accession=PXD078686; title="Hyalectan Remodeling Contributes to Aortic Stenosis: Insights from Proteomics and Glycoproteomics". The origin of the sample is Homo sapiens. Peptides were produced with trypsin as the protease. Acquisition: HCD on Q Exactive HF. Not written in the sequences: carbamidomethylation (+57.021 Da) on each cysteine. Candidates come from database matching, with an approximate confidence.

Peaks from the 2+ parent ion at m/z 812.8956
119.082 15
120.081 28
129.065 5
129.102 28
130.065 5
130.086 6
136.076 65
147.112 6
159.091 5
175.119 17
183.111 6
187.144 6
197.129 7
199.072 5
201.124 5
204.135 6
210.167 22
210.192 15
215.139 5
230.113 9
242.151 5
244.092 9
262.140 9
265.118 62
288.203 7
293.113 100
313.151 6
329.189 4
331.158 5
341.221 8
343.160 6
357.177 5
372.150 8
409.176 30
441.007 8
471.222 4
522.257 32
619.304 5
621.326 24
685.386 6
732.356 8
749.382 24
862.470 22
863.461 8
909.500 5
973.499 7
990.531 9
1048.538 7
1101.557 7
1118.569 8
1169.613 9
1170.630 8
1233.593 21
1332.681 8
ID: YEVDQQIQVLM(ox)DK
P(correct): 99%
Other candidates: none found
Theoretical neutral mass: 1623.7814 Da | Precursor error: -2.9 ppm | Intensity explained: 66% | Source protein: Apolipoprotein B-100 (APOB, P04114) | Protein's organism: Homo sapiens | Observed mass: 1623.777 Da | Order not shown by the fragments: Y1-E2, V3-D4
Fragment matches:
  147.11 y1+ +K
  262.14 y2+ +D
  409.18 y3+ +M(ox)
  522.26 y4+ +L
  621.33 y5+ +V
  749.38 y6+ +Q
  862.47 y7+ +I
  990.53 y8+ +Q
  1118.57 y9+ +Q
  1332.68 y11+ +VD
  293.11 b2+ +YE
  129.10 y1-H2O+
  130.09 y1-NH3+
  685.39 y6-CH4SO+
  732.36 y6-NH3+
  973.50 y8-NH3+
  1101.56 y9-NH3+
  1169.61 y10-CH4SO+
  265.12 a2+
  242.15 int. QI
  244.09 int. DQ
  343.16 int. VDQ
  372.15 int. DQQ
  471.22 int. VDQQ
  136.08 immonium Y